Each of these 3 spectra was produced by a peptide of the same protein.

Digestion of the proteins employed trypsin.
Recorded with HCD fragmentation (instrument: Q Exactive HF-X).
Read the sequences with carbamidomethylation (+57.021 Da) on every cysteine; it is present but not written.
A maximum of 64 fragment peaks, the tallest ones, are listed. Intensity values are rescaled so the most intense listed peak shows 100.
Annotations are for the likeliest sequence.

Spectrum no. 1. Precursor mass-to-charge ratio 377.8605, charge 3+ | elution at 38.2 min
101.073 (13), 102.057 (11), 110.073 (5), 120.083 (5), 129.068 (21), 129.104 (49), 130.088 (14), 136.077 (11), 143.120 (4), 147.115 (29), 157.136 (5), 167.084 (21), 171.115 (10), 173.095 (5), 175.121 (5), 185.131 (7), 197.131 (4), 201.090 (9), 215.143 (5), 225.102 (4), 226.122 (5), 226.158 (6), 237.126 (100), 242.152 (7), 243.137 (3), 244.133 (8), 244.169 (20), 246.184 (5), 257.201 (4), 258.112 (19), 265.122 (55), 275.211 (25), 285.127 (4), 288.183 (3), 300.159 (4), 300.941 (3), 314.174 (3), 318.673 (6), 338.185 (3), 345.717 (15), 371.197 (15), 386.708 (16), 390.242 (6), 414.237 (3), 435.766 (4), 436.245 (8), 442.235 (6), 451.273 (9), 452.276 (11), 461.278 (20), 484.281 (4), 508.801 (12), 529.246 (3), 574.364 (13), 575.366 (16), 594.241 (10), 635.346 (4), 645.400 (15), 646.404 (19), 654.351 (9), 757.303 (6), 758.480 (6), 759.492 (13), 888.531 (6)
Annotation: [(129.104, "y1-18"), (147.115, "y1"), (244.169, "y2"), (386.708, "y6(2+)"), (130.088, "y1-17"), (136.077, "Imm-Y"), (102.057, "a1"), (594.241, "b5-18"), (436.245, "y7(2+)"), (757.303, "b6-18"), (226.158, "y2-18"), (110.073, "Imm-H"), (635.346, "y5")]
Leading candidate: EMVHDYLPK 99%
Likely co-fragmented peptide: LGAELALADKK [z=3] - b2 171.115, b3 242.152, y2 275.211, b4 371.197, y3 390.242, y4 461.278, b5 484.281, y5 574.364, y6 645.400

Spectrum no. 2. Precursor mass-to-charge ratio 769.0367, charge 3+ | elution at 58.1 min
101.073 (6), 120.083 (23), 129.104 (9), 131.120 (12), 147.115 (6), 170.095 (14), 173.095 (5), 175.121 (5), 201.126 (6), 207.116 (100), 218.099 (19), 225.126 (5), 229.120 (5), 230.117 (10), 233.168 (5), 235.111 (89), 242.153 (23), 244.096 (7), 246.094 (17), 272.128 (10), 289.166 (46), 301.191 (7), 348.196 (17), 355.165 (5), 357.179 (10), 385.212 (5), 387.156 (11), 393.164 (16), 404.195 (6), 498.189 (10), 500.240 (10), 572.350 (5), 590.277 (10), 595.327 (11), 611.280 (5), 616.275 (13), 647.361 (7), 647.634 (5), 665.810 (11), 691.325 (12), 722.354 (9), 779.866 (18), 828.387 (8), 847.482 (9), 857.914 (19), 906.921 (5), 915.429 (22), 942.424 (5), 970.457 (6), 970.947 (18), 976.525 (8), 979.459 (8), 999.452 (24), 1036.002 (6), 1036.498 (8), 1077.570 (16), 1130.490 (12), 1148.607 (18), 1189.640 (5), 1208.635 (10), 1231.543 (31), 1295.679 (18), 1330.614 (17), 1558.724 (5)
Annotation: [(207.116, "a2"), (235.111, "b2"), (289.166, "y2"), (1231.543, "y10"), (999.452, "y8"), (120.083, "Imm-F"), (242.153, "int. LQ"), (915.429, "y16(2+)"), (857.914, "y15(2+)"), (779.866, "y13(2+)"), (970.947, "y17-17(2+)"), (1330.614, "y11"), (348.196, "b3"), (616.275, "y10(2+)"), (1130.490, "y9"), (691.325, "y5"), (387.156, "int. DGVD"), (665.810, "y11(2+)"), (272.128, "int. DGV"), (357.179, "int. LQD"), (590.277, "y4"), (722.354, "y12(2+)"), (1036.498, "y18(2+) 13C"), (828.387, "y6"), (979.459, "y17(2+)"), (244.096, "int. QD"), (101.073, "Imm-Q"), (404.195, "y3"), (970.457, "y17-18(2+)"), (1036.002, "y18(2+)"), (201.126, "int. VT"), (175.121, "y1"), (906.921, "y16-17(2+)"), (1558.724, "y13"), (385.212, "int. GVDI"), (229.120, "int. DI"), (942.424, "y7")]
Leading candidate: SFLQDGVDIVTMGNHTWDNR 99%

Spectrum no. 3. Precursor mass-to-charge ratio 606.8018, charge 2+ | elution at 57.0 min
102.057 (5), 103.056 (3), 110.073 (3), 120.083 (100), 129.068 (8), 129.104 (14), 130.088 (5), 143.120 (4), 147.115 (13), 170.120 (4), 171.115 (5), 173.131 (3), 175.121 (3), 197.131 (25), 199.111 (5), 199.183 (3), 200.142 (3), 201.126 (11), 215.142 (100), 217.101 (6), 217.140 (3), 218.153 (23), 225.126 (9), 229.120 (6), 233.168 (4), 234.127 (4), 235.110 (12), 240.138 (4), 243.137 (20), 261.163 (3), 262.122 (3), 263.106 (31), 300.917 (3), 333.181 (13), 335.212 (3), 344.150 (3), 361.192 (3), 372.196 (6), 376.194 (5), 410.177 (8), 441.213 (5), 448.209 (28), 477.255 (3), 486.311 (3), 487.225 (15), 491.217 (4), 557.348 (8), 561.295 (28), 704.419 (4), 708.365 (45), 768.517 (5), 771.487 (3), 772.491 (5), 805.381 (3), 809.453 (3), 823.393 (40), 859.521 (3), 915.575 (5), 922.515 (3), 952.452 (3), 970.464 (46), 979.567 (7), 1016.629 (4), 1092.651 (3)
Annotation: [(120.083, "Imm-F"), (215.142, "a2"), (970.464, "y8"), (708.365, "y6"), (823.393, "y7"), (263.106, "int. FD"), (561.295, "y5"), (448.209, "y4"), (218.153, "y2"), (243.137, "b2"), (487.225, "b4-18"), (129.104, "y1-18"), (333.181, "y3"), (147.115, "y1"), (235.110, "int. FD-28"), (201.126, "y2-17"), (225.126, "b2-18"), (410.177, "int. FDF"), (372.196, "b3-18"), (229.120, "int. ID"), (130.088, "y1-17"), (376.194, "int. IFD"), (102.057, "a1"), (233.168, "int. IF-28"), (491.217, "int. DFID"), (344.150, "int. IDD"), (952.452, "y8-18"), (261.163, "int. IF"), (200.142, "y2-18"), (805.381, "y7-18")]
Leading candidate: EIFDFIDDAK 99%

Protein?
TIGR00282 family metallophosphoesterase (RAK27_06455, A0AAW9JUN1, Carnobacterium maltaromaticum).

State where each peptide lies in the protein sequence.
EMVHDYLPK (16-24), SFLQDGVDIVTMGNHTWDNR (54-73), EIFDFIDDAK (74-83).

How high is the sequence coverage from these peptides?
Coverage: 39 of 269 residues, 14%.